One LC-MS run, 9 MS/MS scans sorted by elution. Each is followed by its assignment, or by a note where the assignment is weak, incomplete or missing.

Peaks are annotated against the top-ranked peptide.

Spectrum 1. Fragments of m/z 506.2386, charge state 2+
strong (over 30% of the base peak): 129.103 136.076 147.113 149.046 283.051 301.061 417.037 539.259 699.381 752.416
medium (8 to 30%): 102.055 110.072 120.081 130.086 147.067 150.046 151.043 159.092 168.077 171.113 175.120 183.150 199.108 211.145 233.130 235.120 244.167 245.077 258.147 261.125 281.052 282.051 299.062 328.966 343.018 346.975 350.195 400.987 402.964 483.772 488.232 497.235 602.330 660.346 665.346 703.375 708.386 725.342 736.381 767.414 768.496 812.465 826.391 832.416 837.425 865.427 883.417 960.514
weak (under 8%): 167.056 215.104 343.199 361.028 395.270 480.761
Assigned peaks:
  175.120 y1 +R
  539.259 y4 +SNY
  725.342 y5 +W
  826.391 y6 +T
  883.417 y7 +G
  261.125 y4-H2O 2+
  168.077 b2-H2O
  497.235 precursor-H2O 2+
  136.076 Y immonium
  159.092 W immonium
First choice: QGTWSNYR
Reliability: 0.90
Explained intensity: 15%
Neutral mass: 1010.463 Da

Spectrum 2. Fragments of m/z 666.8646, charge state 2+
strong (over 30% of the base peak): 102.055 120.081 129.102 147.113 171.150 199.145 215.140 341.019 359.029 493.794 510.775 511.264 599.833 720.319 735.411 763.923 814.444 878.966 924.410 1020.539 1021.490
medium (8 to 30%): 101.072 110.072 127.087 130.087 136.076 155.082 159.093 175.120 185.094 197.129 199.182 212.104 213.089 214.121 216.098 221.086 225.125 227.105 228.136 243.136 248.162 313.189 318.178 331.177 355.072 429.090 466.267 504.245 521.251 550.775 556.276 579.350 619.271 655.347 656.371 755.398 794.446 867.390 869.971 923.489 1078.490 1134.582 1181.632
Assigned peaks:
  147.113 y1 +K
  248.162 y2 +T
  466.267 y4 +FA
  579.350 y5 +L
  794.446 y7 +NT
  923.489 y8 +E
  1020.539 y9 +P
  510.775 y9 2+
  1134.582 y10 +N
  199.145 b2 +VV
  313.189 b3 +N
  129.102 y1-H2O
  130.087 y1-NH3
  171.150 a2
  102.055 E immonium
  120.081 F immonium
First choice: VVNPENTLFATK
Reliability: 0.99
Explained intensity: 32%
Neutral mass: 1331.715 Da

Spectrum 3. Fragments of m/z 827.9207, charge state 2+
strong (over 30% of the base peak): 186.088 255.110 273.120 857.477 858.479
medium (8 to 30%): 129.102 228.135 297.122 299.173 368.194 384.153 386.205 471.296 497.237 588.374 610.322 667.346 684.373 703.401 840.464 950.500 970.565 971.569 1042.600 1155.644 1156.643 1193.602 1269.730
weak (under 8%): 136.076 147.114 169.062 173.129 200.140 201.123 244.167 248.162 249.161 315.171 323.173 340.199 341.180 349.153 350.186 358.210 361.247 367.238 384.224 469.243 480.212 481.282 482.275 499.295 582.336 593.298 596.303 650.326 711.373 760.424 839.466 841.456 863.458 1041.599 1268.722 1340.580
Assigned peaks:
  147.114 y1 +K
  244.167 y2 +P
  950.500 y10
  1193.602 y12 +GW
  186.088 b2 +GQ
  349.153 b3 +Y
  129.102 y1-H2O
  384.224 y4-H2O
  169.062 b2-NH3
  136.076 Y immonium
First choice: GQYLGWSGFTGVGTPK
Reliability: 0.85
Explained intensity: 13%
Neutral mass: 1653.827 Da

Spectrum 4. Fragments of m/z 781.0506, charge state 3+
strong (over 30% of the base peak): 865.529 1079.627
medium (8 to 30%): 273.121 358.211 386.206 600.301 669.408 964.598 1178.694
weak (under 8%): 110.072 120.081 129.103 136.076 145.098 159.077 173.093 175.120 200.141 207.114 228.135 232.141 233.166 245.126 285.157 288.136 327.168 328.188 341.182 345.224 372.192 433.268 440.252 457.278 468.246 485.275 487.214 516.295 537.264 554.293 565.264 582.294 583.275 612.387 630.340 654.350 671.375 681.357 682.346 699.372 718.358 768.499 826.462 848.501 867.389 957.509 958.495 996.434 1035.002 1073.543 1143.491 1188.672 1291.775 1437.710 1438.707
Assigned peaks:
  175.120 y1 +R
  516.295 y4 +PPF
  630.340 y5 +N
  826.462 y7 +PV
  957.509 y8 +M
  1437.710 y12
  173.093 b2 +TA
  145.098 a2
  110.072 H immonium
  120.081 F immonium
  1438.707 y12 M+1
First choice: TATPSFEGIHDIDMPVNPPFR
Reliability: 0.80
Neutral mass: 2340.130 Da

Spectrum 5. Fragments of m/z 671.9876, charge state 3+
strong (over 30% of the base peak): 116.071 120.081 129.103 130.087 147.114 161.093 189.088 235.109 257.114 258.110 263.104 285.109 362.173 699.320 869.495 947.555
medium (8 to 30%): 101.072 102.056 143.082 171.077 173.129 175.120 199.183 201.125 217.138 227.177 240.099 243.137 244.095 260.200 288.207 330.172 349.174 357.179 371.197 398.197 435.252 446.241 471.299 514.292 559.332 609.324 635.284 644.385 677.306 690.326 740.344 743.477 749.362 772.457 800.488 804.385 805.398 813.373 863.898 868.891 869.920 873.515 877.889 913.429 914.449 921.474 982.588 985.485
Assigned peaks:
  147.114 y1 +K
  260.200 y2 +L
  699.320 y13 2+
  813.373 y15 2+ +EV
  869.920 y16 2+ +I
  913.429 y17 2+ +S
  189.088 b2 +ST
  129.103 y1-H2O
  130.087 y1-NH3
  690.326 y13-H2O 2+
  740.344 y14-NH3 2+
  804.385 y15-H2O 2+
  171.077 b2-H2O
  258.110 b3-H2O
  371.197 b4-H2O
  161.093 a2
  102.056 E immonium
First choice: STSIEVPPMAESLTEGSLK, carrying a potassium ion in place of a proton (+37.956 Da) at an undetermined site
Reliability: 0.40
Neutral mass: 2012.941 Da

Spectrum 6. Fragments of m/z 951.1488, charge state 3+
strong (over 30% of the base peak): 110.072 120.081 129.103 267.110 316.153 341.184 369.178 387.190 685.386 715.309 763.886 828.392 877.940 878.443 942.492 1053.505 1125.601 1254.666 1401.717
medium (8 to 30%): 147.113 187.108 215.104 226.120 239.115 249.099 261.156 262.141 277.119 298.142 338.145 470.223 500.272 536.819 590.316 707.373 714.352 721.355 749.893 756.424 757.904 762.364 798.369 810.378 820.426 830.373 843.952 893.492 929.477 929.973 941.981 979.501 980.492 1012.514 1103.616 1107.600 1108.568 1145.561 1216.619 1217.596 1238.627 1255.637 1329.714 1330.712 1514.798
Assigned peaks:
  1329.714 y12
  1012.514 y18 2+
  267.110 b2 +HE
  338.145 b3 +A
  715.309 b6 +TFE
  828.392 b7 +L
  1053.505 b9 +PQ
  810.378 b14 2+
  721.355 y13-NH3 2+
  249.099 b2-H2O
  830.373 b15-NH3 2+
  239.115 a2
  341.184 int(PDK)
  110.072 H immonium
  120.081 F immonium
  1330.712 y12 M+1
First choice: HEATFELPQPDKEPGTVFHVQQLGF
Reliability: 0.85
Explained intensity: 32%
Neutral mass: 2850.425 Da

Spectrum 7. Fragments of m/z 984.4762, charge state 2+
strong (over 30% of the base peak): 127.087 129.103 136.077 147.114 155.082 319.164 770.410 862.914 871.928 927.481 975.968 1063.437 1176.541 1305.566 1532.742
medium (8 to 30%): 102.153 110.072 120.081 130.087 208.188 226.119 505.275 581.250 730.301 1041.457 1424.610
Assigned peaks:
  147.114 y1 +K
  319.164 y3 +GD
  1063.437 y9
  1176.541 y10 +I
  1305.566 y11 +E
  871.928 y15 2+
  155.082 b2 +GP
  226.119 b3 +A
  129.103 y1-H2O
  130.087 y1-NH3
  862.914 y15-H2O 2+
  127.087 a2
  975.968 precursor-NH3 2+
  120.081 F immonium
  136.077 Y immonium
First choice: GPAPLNLEIPAYEFDGDK + a sodium ion in place of a proton (+21.982 Da) (site open)
Reliability: 0.40
Neutral mass: 1966.938 Da

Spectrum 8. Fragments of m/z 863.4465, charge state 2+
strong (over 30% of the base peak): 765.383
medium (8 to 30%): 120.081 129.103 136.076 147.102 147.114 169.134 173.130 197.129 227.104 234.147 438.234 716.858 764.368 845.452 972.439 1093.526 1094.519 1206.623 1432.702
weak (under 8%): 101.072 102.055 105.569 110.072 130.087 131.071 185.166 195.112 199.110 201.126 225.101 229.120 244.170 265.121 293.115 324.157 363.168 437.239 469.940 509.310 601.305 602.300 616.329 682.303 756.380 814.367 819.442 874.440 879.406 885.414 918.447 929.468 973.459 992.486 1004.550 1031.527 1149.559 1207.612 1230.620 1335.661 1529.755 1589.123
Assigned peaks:
  147.114 y1 +K
  234.147 y2 +S
  438.234 y4 +GF
  601.305 y5 +Y
  764.368 y6 +Y
  879.406 y7 +D
  992.486 y8 +L
  1093.526 y9 +T
  1206.623 y10 +L
  1335.661 y11 +E
  1432.702 y12 +P
  716.858 y12 2+
  1529.755 y13 +P
  765.383 y13 2+
  197.129 b2 +PV
  129.103 y1-H2O
  130.087 y1-NH3
  756.380 y13-H2O 2+
  169.134 a2
  195.112 int(PP)
  199.110 int(PE-CO)
  201.126 int(LD-CO)
  227.104 int(PE)
  229.120 int(LD)
  324.157 int(PPE)
  102.055 E immonium
  120.081 F immonium
  136.076 Y immonium
First choice: PVPPELTLDYYGFSK
Reliability: 0.99
Explained intensity: 65%
Neutral mass: 1724.878 Da

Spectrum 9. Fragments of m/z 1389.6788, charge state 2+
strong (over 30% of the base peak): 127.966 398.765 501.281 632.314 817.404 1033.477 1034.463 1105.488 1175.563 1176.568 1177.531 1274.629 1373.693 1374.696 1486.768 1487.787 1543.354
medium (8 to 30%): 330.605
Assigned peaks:
  501.281 y4
  632.314 y5 +M
  817.404 y7 +GQ
  1033.477 y9 +TD
  1175.563 y11 +AA
  1274.629 y12 +V
  1373.693 y13 +V
  1486.768 y14 +I
  1176.568 y11 M+1
  1374.696 y13 M+1
First choice: NMITGAAQM[Oxidation]DGAIIVVAATDGQMPQTR at M+2
Reliability: 0.40
Not ruled out: NM[Oxidation]ITGAAQMDGAIIVVAATDGQMPQTR at M+2 (prob. 0.30); N[Deamidated]M[Oxidation]ITGAAQMDGAIIVVAATDGQMPQTR at M+1 (prob. 0.15); NM[Oxidation]ITGAAQ[Deamidated]MDGAIIVVAATDGQMPQTR at M+1 (prob. 0.05)
Neutral mass: 2777.343 Da (M+2 peak)

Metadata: Sample from Saccharomyces cerevisiae. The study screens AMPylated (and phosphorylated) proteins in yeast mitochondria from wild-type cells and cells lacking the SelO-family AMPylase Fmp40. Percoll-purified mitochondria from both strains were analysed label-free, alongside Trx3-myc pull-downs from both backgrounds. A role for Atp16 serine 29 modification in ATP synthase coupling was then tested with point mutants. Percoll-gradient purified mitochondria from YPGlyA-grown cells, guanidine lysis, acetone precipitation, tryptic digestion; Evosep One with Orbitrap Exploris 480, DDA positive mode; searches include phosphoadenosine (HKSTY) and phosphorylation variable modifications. Sample details: material: mitochondria; genotype: wild type; method: Orbitrap Exploris 480, DDA positive mode. Enzymatic digestion was performed using trypsin. Method used for fragmentation: HCD.